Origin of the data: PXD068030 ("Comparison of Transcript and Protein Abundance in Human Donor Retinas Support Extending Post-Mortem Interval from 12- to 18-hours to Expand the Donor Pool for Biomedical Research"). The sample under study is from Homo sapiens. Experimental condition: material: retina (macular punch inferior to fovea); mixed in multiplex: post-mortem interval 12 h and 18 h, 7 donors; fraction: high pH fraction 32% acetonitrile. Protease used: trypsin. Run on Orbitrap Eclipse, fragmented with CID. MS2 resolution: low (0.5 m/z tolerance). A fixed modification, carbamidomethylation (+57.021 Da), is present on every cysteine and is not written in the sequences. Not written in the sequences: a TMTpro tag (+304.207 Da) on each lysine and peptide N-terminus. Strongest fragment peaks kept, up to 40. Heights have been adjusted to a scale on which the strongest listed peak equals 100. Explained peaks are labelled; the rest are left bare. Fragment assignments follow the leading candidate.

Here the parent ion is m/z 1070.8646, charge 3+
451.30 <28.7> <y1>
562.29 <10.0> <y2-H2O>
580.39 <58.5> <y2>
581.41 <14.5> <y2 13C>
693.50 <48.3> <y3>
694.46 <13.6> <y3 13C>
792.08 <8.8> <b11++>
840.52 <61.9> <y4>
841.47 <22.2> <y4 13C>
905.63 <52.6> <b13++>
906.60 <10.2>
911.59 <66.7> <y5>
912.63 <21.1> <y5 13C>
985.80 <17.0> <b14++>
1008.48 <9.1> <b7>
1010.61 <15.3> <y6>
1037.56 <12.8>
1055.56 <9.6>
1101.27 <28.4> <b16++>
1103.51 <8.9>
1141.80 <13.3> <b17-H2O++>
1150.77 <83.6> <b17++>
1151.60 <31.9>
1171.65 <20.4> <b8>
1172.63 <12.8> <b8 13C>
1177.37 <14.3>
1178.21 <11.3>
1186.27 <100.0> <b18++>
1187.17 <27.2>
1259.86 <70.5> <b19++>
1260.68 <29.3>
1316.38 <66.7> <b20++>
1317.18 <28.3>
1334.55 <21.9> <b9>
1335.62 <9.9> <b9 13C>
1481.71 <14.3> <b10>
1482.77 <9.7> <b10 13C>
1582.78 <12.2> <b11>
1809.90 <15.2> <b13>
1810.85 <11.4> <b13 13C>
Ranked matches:
1. LMTGEDGYYFTNLCCAVAFIEK	0.99
Mods: only the fixed ones
Chemical formula: C132[13C]14H222N28[15N]4O42S3
Precursor error: -0.4 ppm
Explained intensity: 84%
Backbone bonds with an ion: 13 of 21
Precursor neutral mass: 3209.572 Da
Residues the ladder does not order: L1-G7, N12-L13, C15-A16